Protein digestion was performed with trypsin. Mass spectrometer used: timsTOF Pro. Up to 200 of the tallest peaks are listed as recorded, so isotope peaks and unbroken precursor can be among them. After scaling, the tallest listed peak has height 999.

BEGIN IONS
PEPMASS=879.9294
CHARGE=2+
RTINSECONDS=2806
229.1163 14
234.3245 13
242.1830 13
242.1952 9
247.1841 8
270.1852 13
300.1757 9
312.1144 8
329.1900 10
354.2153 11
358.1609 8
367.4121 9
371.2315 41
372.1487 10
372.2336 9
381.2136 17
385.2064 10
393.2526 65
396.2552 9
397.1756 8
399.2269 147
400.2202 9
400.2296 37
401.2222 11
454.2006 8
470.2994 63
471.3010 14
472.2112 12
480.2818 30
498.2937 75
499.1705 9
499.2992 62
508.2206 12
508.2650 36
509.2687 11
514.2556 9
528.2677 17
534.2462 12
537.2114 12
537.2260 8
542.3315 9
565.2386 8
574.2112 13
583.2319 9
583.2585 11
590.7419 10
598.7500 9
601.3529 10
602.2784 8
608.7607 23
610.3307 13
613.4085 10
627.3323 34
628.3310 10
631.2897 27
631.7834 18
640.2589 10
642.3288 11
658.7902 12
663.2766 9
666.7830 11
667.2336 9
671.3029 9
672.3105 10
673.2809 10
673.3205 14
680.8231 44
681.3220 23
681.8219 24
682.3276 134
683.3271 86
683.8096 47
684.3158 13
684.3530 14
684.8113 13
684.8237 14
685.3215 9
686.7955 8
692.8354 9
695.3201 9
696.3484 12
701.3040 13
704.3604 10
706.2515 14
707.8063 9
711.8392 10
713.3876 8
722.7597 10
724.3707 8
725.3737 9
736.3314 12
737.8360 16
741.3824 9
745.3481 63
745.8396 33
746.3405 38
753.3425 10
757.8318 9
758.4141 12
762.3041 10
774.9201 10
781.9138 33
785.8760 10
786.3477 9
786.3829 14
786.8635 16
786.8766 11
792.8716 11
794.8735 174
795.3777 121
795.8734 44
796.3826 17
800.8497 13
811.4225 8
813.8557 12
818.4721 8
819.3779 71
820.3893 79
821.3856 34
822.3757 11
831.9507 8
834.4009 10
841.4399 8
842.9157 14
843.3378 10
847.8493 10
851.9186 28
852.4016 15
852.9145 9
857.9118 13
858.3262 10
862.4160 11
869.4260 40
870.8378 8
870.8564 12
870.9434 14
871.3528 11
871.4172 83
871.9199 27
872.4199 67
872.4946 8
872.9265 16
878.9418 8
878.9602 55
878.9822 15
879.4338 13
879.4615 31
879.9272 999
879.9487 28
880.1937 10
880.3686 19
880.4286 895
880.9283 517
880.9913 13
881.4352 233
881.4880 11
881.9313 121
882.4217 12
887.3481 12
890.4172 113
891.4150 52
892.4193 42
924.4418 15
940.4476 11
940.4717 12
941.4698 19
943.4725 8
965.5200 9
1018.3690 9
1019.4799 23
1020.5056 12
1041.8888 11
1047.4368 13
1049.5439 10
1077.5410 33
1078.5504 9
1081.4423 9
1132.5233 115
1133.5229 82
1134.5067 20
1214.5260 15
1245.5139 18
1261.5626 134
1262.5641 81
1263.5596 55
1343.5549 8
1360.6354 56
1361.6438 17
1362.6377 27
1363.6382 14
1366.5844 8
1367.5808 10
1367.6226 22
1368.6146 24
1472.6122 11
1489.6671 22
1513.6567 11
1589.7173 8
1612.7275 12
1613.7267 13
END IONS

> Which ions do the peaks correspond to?
393.2526 -> y3 +FVK, 682.3276 -> y5 +C[+71.0371]D, 819.3779 -> y6 +H, 890.4172 -> y7 +A, 1132.5233 -> y9 +NQ, 1261.5626 -> y10 +E, 631.2897 -> y10 2+, 1360.6354 -> y11 +V, 680.8231 -> y11 2+, 1489.6671 -> y12 +E, 745.3481 -> y12 2+, 794.8735 -> y13 2+ +V, 270.1852 -> b3 +GIV, 399.2269 -> b4 +E, 498.2937 -> b5 +V, 627.3323 -> b6 +E, 741.3824 -> b7 +N, 869.4260 -> b8 +Q, 940.4717 -> b9 +A, 1077.5410 -> b10 +H, 1366.5844 -> b12 +C[+71.0371]D, 683.8096 -> b12 2+, 1513.6567 -> b13 +F, 1612.7275 -> b14 +V, 672.3105 -> y11-NH3 2+, 736.3314 -> y12-H2O 2+, 785.8760 -> y13-H2O 2+, 842.9157 -> y14-NH3 2+, 381.2136 -> b4-H2O, 480.2818 -> b5-H2O, 852.4016 -> b8-NH3, 242.1830 -> a3, 371.2315 -> a4, 470.2994 -> a5, 713.3876 -> a7, 841.4399 -> a8, 1049.5439 -> a10, 871.4172 -> precursor-NH3 2+, 879.9272 -> precursor 2+, 312.1144 -> internal HC[+71.0371], 358.1609 -> internal EVE, 574.2112 -> internal HC[+71.0371]DF, 372.2336 -> a4 13C, 400.2296 -> b4 13C, 471.3010 -> a5 13C, 628.3310 -> b6 13C, 681.3220 -> y11 2+ 13C, 681.8219 -> y11 2+ 13C2, 683.3271 -> y5 13C, 684.3158 -> b12 2+ 13C, 684.8113 -> b12 2+ 13C2, 684.8237 -> b12 2+ 13C2, 685.3215 -> b12 2+ 13C3, 786.3829 -> y13-H2O 2+ 13C, 795.3777 -> y13 2+ 13C, 795.8734 -> y13 2+ 13C2, 871.9199 -> precursor-NH3 2+ 13C, 891.4150 -> y7 13C, 892.4193 -> y7 13C2, 1078.5504 -> b10 13C, 1133.5229 -> y9 13C, 1262.5641 -> y10 13C, 1263.5596 -> y10 13C2, 1361.6438 -> y11 13C, 1362.6377 -> y11 13C2, 1363.6382 -> y11 13C3, 1367.5808 -> b12 13C, 1613.7267 -> b14 13C

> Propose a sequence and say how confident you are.
GIVEVENQAHC[+71.0371]DFVK (0.99)

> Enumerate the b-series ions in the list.
b3, b4, b5, b6, b7, b8, b9, b10, b12, b13 and b14.

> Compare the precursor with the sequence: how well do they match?
The m/z should be 879.9276 in theory, so the error is +2.0 ppm.